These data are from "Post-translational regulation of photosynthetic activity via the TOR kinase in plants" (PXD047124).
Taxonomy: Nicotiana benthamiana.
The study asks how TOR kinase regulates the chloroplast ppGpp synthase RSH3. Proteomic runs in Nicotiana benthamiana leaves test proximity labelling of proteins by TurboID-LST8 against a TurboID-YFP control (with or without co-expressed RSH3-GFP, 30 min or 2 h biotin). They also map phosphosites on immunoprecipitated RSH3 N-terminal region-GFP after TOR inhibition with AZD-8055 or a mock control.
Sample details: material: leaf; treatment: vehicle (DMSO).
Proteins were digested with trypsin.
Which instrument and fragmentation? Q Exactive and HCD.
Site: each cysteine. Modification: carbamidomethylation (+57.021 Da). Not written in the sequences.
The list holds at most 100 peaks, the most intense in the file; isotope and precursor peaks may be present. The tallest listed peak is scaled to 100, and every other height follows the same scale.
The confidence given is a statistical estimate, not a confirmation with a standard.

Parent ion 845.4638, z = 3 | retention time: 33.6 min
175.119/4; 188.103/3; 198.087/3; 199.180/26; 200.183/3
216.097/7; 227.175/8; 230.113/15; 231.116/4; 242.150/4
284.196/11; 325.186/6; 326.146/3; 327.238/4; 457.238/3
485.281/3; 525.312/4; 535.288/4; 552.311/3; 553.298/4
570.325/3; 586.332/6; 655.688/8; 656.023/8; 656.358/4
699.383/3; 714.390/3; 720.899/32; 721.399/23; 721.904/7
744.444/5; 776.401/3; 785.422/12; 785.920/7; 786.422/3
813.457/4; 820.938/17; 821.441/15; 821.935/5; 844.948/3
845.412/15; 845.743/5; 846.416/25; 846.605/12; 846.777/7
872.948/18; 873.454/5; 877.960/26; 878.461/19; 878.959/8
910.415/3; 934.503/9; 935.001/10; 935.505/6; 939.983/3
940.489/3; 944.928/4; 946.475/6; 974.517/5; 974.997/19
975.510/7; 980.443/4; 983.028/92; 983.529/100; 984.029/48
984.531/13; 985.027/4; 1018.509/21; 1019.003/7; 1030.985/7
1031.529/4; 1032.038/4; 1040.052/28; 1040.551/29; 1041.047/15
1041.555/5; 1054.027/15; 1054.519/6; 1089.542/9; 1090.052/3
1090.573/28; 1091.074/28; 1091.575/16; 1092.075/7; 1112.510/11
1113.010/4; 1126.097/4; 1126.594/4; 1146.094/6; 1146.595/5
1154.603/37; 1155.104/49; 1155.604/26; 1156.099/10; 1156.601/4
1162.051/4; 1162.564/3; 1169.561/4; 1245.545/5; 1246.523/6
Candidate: LIGATNPLNAEPGTIRGDLAVQTGR
Probability correct: 99%
Modified residues: none | Elemental formula: C108H184N34O36 | Mass error: +3.3 ppm | Explained intensity: 73% | Bond coverage: 11 of 24 | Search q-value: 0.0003
Identified fragments:
mz,ion
175.12,y1
188.10,TN-CO internal
198.09,TN-H2O internal
199.18,a2
200.18,a2 isotope
216.10,TN internal
227.18,b2
230.11,QT internal
231.12,QT internal isotope
242.15,IGA internal
284.20,b3
325.19,NPL internal
525.31,PGTIR internal
552.31,b6-H2O
553.30,b6-NH3
570.33,b6
720.90,y14 2+
721.40,y14 2+ isotope
721.90,y14 2+ 2nd isotope
785.42,y15 2+
785.92,y15 2+ isotope
786.42,y15 2+ 2nd isotope
820.94,y16 2+
821.44,y16 2+ isotope
877.96,y17 2+
878.46,y17 2+ isotope
878.96,y17 2+ 2nd isotope
934.50,y18 2+
935.00,y18 2+ isotope
935.51,y18 2+ 2nd isotope
974.52,y19-NH3 2+
983.03,y19 2+
983.53,y19 2+ isotope
984.03,y19 2+ 2nd isotope
984.53,y19 2+ 3rd isotope
1031.53,y20-NH3 2+
1032.04,y20-NH3 2+ isotope
1040.05,y20 2+
1040.55,y20 2+ isotope
1041.05,y20 2+ 2nd isotope
1041.56,y20 2+ 3rd isotope
1090.57,y21 2+
1091.07,y21 2+ isotope
1091.58,y21 2+ 2nd isotope
1092.08,y21 2+ 3rd isotope
1126.10,y22 2+
1126.59,y22 2+ isotope
1146.09,y23-NH3 2+
1146.60,y23-NH3 2+ isotope
1154.60,y23 2+
1155.10,y23 2+ isotope
1155.60,y23 2+ 2nd isotope
1156.10,y23 2+ 3rd isotope